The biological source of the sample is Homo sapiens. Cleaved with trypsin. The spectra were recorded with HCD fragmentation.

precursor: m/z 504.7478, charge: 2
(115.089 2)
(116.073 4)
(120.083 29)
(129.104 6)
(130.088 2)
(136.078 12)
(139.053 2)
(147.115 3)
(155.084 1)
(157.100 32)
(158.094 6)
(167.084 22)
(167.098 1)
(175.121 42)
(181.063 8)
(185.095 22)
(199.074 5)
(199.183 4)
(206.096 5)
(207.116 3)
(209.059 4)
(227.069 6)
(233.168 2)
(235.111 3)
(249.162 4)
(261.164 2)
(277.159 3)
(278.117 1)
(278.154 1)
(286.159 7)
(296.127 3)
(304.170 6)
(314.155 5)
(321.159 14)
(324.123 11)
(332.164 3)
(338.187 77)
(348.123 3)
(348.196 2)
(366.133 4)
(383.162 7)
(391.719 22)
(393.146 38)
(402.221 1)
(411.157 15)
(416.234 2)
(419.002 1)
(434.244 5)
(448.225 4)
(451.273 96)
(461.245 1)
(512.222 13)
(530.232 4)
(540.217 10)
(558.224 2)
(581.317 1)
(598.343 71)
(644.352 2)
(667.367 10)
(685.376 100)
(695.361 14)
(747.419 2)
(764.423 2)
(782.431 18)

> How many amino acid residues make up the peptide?
8 residues in total.

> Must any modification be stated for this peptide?
Yes. Modification list: cyclisation to pyroglutamate on the N-terminus.

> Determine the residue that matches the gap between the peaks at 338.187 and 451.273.
Taking the difference yields 113.086, in agreement with leucine or isoleucine (L/I), residue mass 113.084.

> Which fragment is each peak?
| m/z | ion |
|---|---|
| 175.121 | y1+ +R |
| 338.187 | y2+ +Y |
| 451.273 | y3+ +L |
| 598.343 | y4+ +F |
| 685.376 | y5+ +S |
| 782.431 | y6+ +P |
| 391.719 | y6++ |
| 227.069 | b2+ +(-17.03)-QD |
| 324.123 | b3+ +P |
| 411.157 | b4+ +S |
| 558.224 | b5+ +F |
| 158.094 | y1-NH3+ |
| 321.159 | y2-NH3+ |
| 434.244 | y3-NH3+ |
| 581.317 | y4-NH3+ |
| 667.367 | y5-H2O+ |
| 764.423 | y6-H2O+ |
| 209.059 | b2-H2O+ |
| 393.146 | b4-H2O+ |
| 540.217 | b5-H2O+ |
| 199.074 | a2+ |
| 296.127 | a3+ |
| 383.162 | a4+ |
| 530.232 | a5+ |
| 157.100 | PS-CO internal |
| 167.084 | PS-H2O internal |
| 185.095 | PS internal |
| 207.116 | SF-CO internal |
| 233.168 | FL-CO internal |
| 235.111 | SF internal |
| 249.162 | LY-CO internal |
| 261.164 | FL internal |
| 277.159 | LY internal |
| 314.155 | PSF-H2O internal |
| 332.164 | PSF internal |
| 348.196 | SFL internal |
| 120.083 | imm F |
| 136.078 | imm Y |

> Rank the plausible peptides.
- (-17.03)-QDPSFLYR (confidence 99%)

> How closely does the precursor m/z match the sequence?
Calculation gives m/z 504.7429, hence an error of +9.7 ppm.